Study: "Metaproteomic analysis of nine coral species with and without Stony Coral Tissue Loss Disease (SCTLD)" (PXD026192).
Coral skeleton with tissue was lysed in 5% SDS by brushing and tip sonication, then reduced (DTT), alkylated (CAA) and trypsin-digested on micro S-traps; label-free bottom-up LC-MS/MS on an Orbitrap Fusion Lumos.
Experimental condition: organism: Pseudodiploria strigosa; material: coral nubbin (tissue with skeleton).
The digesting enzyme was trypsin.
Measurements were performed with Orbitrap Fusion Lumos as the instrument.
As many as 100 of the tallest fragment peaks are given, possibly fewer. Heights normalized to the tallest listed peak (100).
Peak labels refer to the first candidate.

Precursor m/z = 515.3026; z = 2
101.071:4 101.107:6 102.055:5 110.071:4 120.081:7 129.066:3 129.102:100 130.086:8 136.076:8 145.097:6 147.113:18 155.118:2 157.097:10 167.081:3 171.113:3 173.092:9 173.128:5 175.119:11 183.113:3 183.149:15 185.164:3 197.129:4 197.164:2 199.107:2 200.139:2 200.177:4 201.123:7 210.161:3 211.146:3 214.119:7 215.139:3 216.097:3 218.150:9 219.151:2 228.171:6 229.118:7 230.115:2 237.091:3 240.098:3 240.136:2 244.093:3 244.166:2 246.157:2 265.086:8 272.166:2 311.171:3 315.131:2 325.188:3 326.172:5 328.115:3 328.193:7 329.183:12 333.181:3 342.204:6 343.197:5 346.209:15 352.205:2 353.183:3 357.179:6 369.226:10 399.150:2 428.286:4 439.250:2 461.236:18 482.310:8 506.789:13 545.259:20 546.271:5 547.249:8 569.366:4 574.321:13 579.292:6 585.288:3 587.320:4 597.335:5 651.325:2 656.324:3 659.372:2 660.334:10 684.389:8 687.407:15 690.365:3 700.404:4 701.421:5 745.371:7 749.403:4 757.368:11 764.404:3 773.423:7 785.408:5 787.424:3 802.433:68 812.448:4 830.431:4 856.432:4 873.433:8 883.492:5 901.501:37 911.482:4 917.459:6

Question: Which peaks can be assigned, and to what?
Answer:
101.07: Imm-Q
101.11: a1
129.10: y1-H2O
130.09: y1-NH3
147.11: y1
200.14: y2-H2O
200.18: a2
201.12: y2-NH3
210.16: b2-H2O
211.15: b2-NH3
218.15: y2
228.17: b2
315.13: int DQA
325.19: b3-H2O
326.17: b3-NH3
329.18: y3-NH3
342.20: int DLL
343.20: b3
346.21: y3
357.18: int LDQ
461.24: y4
506.79: parent-NH3^2+
569.37: b5
574.32: y5
684.39: b6
687.41: y6
785.41: y7-NH3
802.43: y7
812.45: b7
883.49: b8
901.50: y8

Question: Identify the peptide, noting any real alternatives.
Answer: KVDLLDQAK, probability 99%

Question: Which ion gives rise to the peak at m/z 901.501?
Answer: The signal at m/z 901.501 is annotated y8: the last 8 residues (VDLLDQAK), charge 1+.

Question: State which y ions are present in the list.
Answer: y1, y2, y3, y4, y5, y6, y7 and y8.